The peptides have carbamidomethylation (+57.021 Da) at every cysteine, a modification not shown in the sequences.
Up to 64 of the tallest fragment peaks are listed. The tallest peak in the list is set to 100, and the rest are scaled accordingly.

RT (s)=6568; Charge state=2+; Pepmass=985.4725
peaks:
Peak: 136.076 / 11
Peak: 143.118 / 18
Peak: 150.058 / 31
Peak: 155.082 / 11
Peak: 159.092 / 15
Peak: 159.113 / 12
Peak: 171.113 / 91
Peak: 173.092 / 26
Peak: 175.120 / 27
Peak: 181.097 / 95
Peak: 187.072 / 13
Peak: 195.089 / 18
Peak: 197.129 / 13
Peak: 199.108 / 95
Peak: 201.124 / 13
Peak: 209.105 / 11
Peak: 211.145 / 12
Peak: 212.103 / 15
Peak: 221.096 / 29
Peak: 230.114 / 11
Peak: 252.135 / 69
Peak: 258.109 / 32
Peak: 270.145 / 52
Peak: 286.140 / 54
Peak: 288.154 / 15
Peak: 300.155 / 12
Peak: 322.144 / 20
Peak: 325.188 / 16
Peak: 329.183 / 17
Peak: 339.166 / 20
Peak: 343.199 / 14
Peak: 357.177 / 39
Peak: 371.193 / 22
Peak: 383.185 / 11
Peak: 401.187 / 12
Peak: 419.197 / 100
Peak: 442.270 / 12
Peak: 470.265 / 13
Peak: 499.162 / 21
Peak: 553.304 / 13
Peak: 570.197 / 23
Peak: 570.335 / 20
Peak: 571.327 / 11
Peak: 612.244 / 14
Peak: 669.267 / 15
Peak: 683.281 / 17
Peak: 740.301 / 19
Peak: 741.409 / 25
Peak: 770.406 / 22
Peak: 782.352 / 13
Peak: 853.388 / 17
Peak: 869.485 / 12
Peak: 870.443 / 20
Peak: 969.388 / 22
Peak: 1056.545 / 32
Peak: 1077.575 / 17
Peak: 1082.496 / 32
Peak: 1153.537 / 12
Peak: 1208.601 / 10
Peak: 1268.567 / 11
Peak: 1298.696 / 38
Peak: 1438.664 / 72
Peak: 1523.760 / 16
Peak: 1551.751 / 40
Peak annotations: a2+ 143.12 | y1+ 150.06 | b2+ 171.11 | y2+ 221.10 | int PTA-H2O 252.14 | int ADA 258.11 | int PTA 270.15 | b3+ 286.14 | int DAL 300.16 | y3+ 322.14 | int LTQ-H2O 325.19 | a4+ 329.18 | b4-H2O+ 339.17 | int LTQ 343.20 | b4+ 357.18 | int ADAL 371.19 | y4-H2O+ 401.19 | y4+ 419.20 | a5+ 442.27 | b5+ 470.27 | int HMDD 499.16 | b6-H2O+ 553.30 | b8+ 770.41 | b11+ 1077.58 | b12+ 1208.60 | b14+ 1438.66 | a15+ 1523.76 | b15+ 1551.75
Match: VADALTQAVAHMDDLPTAM
Assignment confidence: 99%
Molecular formula: C83H136N22O29S2
Precursor error: +1.0 ppm
Bonds covered: 12 of 18
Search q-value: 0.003
Precursor neutral mass: 1968.930 Da
Specificity: one end was not made by the enzyme

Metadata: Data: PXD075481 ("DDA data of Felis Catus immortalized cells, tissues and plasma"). Sample source (organism): Felis catus. The sample: material: brain tissue; health: healthy. Enzyme: trypsin. Instrument used: Q Exactive HF. Fragmentation used: HCD.